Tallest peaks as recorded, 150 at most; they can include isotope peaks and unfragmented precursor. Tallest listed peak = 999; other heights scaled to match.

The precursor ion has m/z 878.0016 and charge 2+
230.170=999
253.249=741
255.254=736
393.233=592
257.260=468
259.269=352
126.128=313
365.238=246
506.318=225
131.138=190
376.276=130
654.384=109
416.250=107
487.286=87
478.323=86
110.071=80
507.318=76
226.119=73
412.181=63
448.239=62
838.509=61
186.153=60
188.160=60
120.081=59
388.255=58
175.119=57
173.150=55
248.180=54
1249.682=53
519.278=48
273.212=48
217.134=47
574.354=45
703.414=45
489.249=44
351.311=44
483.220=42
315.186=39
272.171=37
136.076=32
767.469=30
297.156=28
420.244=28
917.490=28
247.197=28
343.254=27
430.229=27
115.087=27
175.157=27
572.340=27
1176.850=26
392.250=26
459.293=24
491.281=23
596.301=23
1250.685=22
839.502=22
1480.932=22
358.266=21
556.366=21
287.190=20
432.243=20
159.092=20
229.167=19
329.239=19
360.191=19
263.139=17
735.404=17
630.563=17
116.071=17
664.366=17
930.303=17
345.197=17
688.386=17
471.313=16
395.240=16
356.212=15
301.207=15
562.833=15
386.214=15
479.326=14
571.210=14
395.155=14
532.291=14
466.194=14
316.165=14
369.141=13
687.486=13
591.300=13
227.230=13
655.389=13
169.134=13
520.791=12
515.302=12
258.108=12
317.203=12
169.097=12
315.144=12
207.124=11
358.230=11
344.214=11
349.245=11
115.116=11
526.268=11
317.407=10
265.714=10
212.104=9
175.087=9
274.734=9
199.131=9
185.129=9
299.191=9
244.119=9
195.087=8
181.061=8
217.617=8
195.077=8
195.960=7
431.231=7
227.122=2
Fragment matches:
ion	m/z
intact tag	230.170
b1	393.233
reporter	126.128
a1	365.238
b2	506.318
reporter	131.138
y1	376.276
y3	654.384
a2	478.323
b2 M+1	507.318
PQAD internal	412.181
y5	838.509
imm(F)	120.081
y9	1249.682
PQADA internal	483.220
imm(Y)	136.076
y4	767.469
PQA internal	297.156
b6	917.490
PQADAI internal	596.301
y9 M+1	1250.685
y1-H2O	358.266
a2 M+1	479.326
y3 M+1	655.389
ADA internal	258.108
Leading candidate: [+229.1629]-YIPQADAIFMK[+229.1629]
Match probability: 0.98
Mass error: +2.5 ppm
Bonds covered: 6 of 10
Protein: Caffeic acid 3-O-methyltransferase (KIW84_010055, A0A9D4YJV1)
Species: Pisum sativum
Neutral mass: 1753.989 Da
Residues whose order the peaks leave open: P3-D6, F9-M10

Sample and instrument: This sample is of Lathyrus oleraceus subsp. oleraceus origin. Sample conditions: material: seed protein isolate. The peptides come from proteins digested with trypsin. Data acquired on Q Exactive.